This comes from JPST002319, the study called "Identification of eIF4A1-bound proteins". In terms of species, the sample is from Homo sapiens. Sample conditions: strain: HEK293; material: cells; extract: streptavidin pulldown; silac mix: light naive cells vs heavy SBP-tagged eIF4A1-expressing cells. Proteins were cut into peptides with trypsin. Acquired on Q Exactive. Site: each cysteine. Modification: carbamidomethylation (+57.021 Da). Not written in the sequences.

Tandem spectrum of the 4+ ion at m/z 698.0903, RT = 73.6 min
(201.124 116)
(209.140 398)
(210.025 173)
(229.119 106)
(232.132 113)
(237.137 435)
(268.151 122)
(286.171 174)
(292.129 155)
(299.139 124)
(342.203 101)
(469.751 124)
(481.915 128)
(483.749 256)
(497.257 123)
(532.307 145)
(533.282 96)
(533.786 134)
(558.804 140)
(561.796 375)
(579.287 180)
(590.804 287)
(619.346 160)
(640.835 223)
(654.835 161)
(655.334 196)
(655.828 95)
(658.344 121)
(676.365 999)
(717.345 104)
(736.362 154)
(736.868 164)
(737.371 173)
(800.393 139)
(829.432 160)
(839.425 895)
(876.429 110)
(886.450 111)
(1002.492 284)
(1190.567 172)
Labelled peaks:
201.124 → internal VT
209.140 → a2+
229.119 → internal ID
237.137 → b2+
286.171 → y2+
292.129 → internal YQ
483.749 → b8++
532.307 → y4+
533.282 → b9++
561.796 → b10++
579.287 → b5+
619.346 → y5+
654.835 → b11++
655.334 → b11++ M+1
658.344 → y6-H2O+
676.365 → y6+
736.362 → b12++
736.868 → b12++ M+1
737.371 → b12++ M+2
800.393 → b13++
829.432 → b7+
839.425 → y7+
1002.492 → y8+
1190.567 → y10+
Candidates:
#1 HVNIDHLHVGWYQSTYYGSFVTR[Label:13C(6)15N(4)] (prob. 99%)
Elemental formula: C123[13C]6H179N31[15N]4O35; Calculated monoisotopic mass: 2788.3386 Da; Backbone bonds with an ion: 15 of 22; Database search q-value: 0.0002